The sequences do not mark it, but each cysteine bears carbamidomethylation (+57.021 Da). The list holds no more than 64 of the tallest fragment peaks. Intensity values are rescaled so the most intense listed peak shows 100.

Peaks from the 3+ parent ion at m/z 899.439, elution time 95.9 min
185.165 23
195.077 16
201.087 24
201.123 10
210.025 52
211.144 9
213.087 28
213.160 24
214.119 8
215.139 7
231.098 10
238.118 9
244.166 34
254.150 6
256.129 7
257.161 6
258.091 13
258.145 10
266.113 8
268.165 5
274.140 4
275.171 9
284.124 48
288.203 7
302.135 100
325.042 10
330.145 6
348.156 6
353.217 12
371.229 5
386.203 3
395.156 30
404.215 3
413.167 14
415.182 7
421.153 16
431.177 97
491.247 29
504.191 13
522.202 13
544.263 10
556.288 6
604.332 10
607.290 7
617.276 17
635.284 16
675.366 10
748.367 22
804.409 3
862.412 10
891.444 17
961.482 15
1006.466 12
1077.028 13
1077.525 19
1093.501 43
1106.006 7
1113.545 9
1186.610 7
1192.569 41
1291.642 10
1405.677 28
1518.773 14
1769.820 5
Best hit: (+42.01)-STAELPCYTLINVVSDSEALSEQK, 99%
Monoisotopic mass: 2695.2898 Da
Bonds covered: 16 of 23
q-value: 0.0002
Taxon: Porites lobata
Neutral mass: 2695.295 Da
Order not shown by the fragments: S1-T2, P6-L10, I11-N12, Q23-K24
Peak assignments: {"275.171": "y2", "404.215": "y3", "491.247": "y4", "604.332": "y5", "675.366": "y6", "804.409": "y7", "891.444": "y8", "1006.466": "y9", "1093.501": "y10", "1192.569": "y11", "1518.773": "y14", "1077.028": "y19++", "231.098": "b2", "302.135": "b3", "431.177": "b4", "544.263": "b5", "1405.677": "b12", "257.161": "y2-H2O", "258.145": "y2-NH3", "386.203": "y3-H2O", "213.087": "b2-H2O", "284.124": "b3-H2O", "413.167": "b4-H2O", "274.140": "a3", "201.087": "int. AE", "201.123": "int. LS", "211.144": "int. LP", "214.119": "int. NV", "215.139": "int. TL", "258.091": "int. PC", "421.153": "int. PCY", "522.202": "int. PCYT", "635.284": "int. PCYTL", "748.367": "int. PCYTLI", "1077.525": "y19++ iso1"}

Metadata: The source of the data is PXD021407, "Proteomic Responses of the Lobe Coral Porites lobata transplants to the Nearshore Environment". Derived from Porites lobata. Recorded for this sample: material: coral fragment; extract: host S9 post-mitochondrial protein fraction, tryptic digest. The protein sample was treated with trypsin for digestion. Spectra from Q Exactive, fragmentation method HCD.